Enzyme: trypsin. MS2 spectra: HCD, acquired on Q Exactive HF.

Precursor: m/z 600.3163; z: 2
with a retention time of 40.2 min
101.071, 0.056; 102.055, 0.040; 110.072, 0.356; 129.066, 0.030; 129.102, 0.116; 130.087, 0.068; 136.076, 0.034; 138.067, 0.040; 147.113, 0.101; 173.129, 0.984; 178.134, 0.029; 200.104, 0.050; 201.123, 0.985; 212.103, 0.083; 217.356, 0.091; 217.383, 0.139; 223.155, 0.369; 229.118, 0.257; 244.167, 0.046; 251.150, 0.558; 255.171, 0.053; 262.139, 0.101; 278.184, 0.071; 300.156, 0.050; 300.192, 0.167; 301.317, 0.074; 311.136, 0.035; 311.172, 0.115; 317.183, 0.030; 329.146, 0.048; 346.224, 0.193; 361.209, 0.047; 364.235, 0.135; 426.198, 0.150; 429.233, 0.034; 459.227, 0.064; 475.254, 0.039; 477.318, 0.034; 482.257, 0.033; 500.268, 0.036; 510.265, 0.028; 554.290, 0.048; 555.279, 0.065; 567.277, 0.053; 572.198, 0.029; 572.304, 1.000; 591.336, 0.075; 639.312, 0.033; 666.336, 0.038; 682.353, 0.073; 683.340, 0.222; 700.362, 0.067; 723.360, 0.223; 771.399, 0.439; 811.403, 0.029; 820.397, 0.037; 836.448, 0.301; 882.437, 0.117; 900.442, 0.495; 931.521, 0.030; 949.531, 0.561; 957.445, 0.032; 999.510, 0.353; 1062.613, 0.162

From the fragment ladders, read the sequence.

The neutral mass calculated from the precursor m/z 600.3163 and charge 2+ is 1198.618 Da.

y series, C-terminal end first, starting from the mass of water plus a proton (19.018):
y1 147.113: +128.095 = K
y2 262.139: +115.026 = D
y3 361.209: +99.070 = V
y4 475.254: +114.045 = N
y5 572.304: +97.050 = P
y6 700.362: +128.058 = Q
y7 771.399: +71.037 = A
y8 900.442: +129.043 = E
y9 999.510: +99.068 = V
Last y ion to whole peptide (MH+): 200.12 = a gap that fits L/I + S, or T + V (order open)

From a start of one proton (1.007), the b ions read from the N-terminal end:
b2 201.123: +200.116 = a gap that fits L/I + S, or T + V (order open)
b3 300.192: +99.069 = V
b4 429.233: +129.041 = E
b5 500.268: +71.035 = A

Reading, N- to C-terminus: (200.116 Da)VEAQPNVDK (unresolved stretches are given as masses).

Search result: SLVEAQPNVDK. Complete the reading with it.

200.116 = SL (calculated 200.116)
Calculated mass 1198.619 Da; observed 1198.618 Da.

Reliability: 0.99
Fragment matches:
147.113  y1
262.139  y2
361.209  y3
475.254  y4
572.304  y5
700.362  y6
771.399  y7
900.442  y8
999.510  y9
201.123  b2
300.192  b3
429.233  b4
500.268  b5
129.102  y1-H2O
130.087  y1-NH3
554.290  y5-H2O
555.279  y5-NH3
682.353  y6-H2O
683.340  y6-NH3
882.437  y8-H2O
482.257  b5-H2O
173.129  a2
200.104  int AQ
212.103  int PN
229.118  int VE
300.156  int VEA
311.136  int EAQ-H2O
311.172  int PNV
329.146  int EAQ
426.198  int EAQP
101.071  imm Q
102.055  imm E